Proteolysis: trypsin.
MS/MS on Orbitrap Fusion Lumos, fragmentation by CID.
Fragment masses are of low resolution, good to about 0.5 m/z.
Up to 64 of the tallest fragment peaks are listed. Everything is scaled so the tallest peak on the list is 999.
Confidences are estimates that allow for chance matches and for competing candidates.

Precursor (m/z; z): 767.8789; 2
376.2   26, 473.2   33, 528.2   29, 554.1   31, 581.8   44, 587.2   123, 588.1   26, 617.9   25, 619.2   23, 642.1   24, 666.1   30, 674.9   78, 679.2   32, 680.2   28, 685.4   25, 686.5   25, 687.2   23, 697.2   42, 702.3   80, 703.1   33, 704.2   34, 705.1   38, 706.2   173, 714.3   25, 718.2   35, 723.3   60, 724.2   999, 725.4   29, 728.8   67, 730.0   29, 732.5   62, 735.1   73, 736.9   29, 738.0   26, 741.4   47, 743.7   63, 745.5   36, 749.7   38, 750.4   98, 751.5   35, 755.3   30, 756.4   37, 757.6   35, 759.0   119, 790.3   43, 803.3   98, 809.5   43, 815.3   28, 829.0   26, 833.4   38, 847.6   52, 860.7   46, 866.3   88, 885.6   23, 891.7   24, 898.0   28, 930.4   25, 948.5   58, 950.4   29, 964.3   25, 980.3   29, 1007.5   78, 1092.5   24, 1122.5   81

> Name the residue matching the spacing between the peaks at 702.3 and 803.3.
They sit 101.0 apart, and that matches threonine (T) (residue mass 101.0).

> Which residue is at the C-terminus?
Arginine (R).

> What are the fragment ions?
724.2 is y13++ | 587.2 is y5+ | 759.0 is p-H2O++ | 803.3 is y7+ | 1122.5 is y10+ | 702.3 is y6+ | 1007.5 is y9+ | 732.5 is b7+ | 948.5 is b9+ | 833.4 is b8+ | 473.2 is y4-NH3+ | 528.2 is b5+ | 950.4 is y8+ | 588.1 is y5+ iso1 | 930.4 is b9-H2O+ | 714.3 is b7-H2O+

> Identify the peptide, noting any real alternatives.
SVLIDGFTDPSNNR
Assignment confidence: high